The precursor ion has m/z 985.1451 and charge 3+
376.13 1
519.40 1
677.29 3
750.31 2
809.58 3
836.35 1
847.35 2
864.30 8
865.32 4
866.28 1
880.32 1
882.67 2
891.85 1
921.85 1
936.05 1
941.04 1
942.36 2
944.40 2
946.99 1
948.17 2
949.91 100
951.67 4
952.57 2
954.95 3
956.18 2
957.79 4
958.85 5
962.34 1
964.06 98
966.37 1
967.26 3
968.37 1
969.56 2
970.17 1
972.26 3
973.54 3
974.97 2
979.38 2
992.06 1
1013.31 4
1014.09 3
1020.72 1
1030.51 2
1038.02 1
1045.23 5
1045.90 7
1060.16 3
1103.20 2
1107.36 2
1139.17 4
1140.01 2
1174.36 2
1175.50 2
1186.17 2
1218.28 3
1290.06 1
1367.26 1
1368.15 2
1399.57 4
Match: (tmt)-C(cam)ESAPGC(cam)GVWQRPM(ox)IDNPNYK(tmt)
Confidence in the match: 25%
Runners-up: (tmt)-C(cam)ESAP(ox)GC(cam)GVWQRPMIDNPNYK(tmt) 15%
The doubt is over which residue is modified.
Neutral mass: 2952.413 Da
Fragment ions (first sequence): b4 = 677.29, b12^2 = 809.58, y5 = 864.30, y5+i = 865.32, y17^2 = 1139.17, y19^2 = 1218.28

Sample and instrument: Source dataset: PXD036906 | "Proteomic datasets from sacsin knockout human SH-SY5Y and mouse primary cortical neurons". Sample source (organism): Mus musculus. Cleavage enzyme: trypsin. The data were collected using CID fragmentation. Low-resolution MS/MS; allow 0.5 m/z on fragment masses.